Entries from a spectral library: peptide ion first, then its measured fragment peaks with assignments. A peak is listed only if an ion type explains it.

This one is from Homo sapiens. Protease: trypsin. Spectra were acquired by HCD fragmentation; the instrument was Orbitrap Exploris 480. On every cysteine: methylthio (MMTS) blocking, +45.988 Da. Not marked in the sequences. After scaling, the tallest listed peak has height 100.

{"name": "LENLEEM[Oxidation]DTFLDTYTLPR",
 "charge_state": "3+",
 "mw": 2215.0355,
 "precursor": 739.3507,
 "peaks": [[120.0806,100,"immonium F"],[136.0753,48,"immonium Y"],[175.1188,14,"y_1"],[215.1386,22,"a_2"],[228.1345,8,"int(NL)"],[229.1189,8,"int(LD)"],[243.1340,21,"b_2"],[255.1446,15,"y_2-NH3"],[272.1714,48,"y_2"],[357.1758,18,"b_3"],[385.2552,16,"y_3"],[470.2599,7,"b_4"],[486.3032,46,"y_4"],[599.3016,8,"b_5"],[649.3668,32,"y_5"],[728.3453,7,"b_6"],[750.4138,38,"y_6"],[847.4256,14,"y_7-H2O"],[865.4401,65,"y_7"],[978.5303,34,"y_8"],[1073.4491,7,"b_9-H2O"],[1074.4429,8,"b_9-H2O 13C"],[1091.4498,10,"b_9"],[1107.5812,8,"y_9-H2O"],[1125.5984,13,"y_9"]]}
Confidence: confident, 99%